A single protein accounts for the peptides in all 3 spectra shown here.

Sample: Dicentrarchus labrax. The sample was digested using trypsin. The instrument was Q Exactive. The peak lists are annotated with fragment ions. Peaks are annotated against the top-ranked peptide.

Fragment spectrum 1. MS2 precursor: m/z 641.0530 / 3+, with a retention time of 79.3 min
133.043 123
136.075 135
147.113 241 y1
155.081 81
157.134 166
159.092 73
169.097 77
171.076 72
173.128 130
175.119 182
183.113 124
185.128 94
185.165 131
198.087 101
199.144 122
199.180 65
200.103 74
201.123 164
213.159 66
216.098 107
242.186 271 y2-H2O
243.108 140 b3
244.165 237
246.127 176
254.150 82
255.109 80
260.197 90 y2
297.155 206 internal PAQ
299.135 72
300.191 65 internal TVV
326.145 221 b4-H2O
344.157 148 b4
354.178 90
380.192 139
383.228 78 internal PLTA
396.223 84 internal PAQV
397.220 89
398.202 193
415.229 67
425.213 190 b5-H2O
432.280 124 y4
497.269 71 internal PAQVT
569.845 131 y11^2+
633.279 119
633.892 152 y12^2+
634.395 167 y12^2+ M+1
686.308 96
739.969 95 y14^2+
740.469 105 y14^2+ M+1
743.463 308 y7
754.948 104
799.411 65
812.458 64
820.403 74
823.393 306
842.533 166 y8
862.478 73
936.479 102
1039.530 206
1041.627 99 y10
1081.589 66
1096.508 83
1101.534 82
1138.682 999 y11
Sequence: AGNTVVLKPAQVTPLTALK
Posterior probability: 0.99
Could also be: none

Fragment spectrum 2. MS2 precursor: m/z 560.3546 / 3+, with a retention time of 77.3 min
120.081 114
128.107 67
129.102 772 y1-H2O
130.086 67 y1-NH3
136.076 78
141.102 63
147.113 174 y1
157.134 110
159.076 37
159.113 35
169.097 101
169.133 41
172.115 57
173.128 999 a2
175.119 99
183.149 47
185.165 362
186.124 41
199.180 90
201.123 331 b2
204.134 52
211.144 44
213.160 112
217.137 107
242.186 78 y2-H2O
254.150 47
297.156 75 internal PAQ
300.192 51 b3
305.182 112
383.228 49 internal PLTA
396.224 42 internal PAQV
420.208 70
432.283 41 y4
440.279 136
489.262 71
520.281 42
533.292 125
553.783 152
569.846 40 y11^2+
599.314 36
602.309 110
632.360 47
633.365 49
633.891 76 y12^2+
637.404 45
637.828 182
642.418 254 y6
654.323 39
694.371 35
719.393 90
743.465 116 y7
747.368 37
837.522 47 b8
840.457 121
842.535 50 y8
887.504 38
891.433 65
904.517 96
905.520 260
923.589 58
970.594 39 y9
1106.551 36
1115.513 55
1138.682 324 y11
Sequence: TVVLKPAQVTPLTALK
Posterior probability: 0.99
Could also be: none

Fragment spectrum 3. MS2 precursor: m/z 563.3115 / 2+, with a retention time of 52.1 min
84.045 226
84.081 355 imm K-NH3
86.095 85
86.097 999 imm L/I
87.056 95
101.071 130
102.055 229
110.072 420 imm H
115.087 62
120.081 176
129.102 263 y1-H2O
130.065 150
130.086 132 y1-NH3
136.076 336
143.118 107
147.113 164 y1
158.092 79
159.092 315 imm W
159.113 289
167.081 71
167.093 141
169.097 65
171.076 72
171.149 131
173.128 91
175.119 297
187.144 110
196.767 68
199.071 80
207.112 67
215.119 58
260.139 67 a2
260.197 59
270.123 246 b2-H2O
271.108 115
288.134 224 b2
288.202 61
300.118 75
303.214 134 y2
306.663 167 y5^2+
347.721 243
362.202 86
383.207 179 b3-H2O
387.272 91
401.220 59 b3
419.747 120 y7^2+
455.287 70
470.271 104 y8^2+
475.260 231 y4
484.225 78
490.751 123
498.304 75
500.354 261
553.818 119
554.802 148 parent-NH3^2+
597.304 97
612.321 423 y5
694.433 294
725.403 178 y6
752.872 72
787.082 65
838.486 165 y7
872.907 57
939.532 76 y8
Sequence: WTLIHGDRK
Posterior probability: 0.99
Could also be: none

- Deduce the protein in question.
  formyltetrahydrofolate dehydrogenase (aldh1l1, A0A8C4HCS5).

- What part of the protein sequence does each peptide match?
  WTLIHGDRK (164-172), AGNTVVLKPAQVTPLTALK (629-647), TVVLKPAQVTPLTALK (632-647).

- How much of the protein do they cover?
  28/936 residues (3%).